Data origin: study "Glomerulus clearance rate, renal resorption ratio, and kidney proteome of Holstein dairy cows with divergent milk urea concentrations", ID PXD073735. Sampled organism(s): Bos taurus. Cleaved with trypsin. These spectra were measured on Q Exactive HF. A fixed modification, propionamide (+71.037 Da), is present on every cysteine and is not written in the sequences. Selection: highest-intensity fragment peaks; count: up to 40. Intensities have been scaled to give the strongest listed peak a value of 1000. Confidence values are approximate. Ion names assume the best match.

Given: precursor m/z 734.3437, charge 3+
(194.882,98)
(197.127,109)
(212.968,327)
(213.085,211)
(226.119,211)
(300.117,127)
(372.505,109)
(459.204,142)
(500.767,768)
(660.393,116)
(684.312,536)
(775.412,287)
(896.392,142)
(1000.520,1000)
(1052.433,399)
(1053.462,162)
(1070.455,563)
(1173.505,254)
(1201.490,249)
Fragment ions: 660.393 = y6 | 775.412 = y7 +D | 1000.520 = y9 +PQ | 500.767 = y9^2+ | 459.204 = b3 +[Acetyl]-MER | 684.312 = b5 +PQ | 896.392 = b7 +PD | 1070.455 = b9 +SS | 1201.490 = b10 +M | 1052.433 = b9-18 | 1173.505 = a10 | 213.085 = int. PD | 226.119 = int. PQ | 300.117 = int. PDS
Potential peptides:
* [Acetyl]-MERPQPDSSMPQDLSEALK (confidence 0.90)
Chemical formula: C91H149N25O34S2
Mass error: -2.2 ppm
Matched intensity: 86%
Cleavages seen: 7 of 18
Taxon: Bos taurus
Neutral mass: 2200.009 Da